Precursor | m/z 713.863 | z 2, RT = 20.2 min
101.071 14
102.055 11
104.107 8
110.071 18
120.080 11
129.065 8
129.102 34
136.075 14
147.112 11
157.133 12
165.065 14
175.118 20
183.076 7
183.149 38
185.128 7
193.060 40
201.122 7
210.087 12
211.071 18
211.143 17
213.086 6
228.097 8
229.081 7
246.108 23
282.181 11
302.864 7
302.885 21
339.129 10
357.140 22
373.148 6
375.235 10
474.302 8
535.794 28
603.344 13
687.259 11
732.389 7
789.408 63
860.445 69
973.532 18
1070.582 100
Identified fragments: 175.118: y1+, 375.235: y3+, 474.302: y4+, 603.344: y5+, 732.389: y6+, 789.408: y7+, 860.445: y8+, 973.532: y9+, 1070.582: y10+, 535.794: y10++, 229.081: b2+, 357.140: b3+, 211.071: b2-H2O+, 339.129: b3-H2O+, 129.065: int(AG), 157.133: int(LA-CO), 183.149: int(PL-CO), 185.128: int(LA), 201.122: int(SI), 211.143: int(PL), 282.181: int(PLA), 101.071: Imm-Q, 102.055: Imm-E
First choice: (+42.01)-EGQPLAGEEVSIR (0.70)
Observed mass: 1425.711 Da

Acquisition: Sample organism: Mus musculus. Sample details: treatment: anti-MCCA antibody pull-down. Peptides were generated by digestion with trypsin. Precursors were fragmented using HCD; instrument: Q Exactive.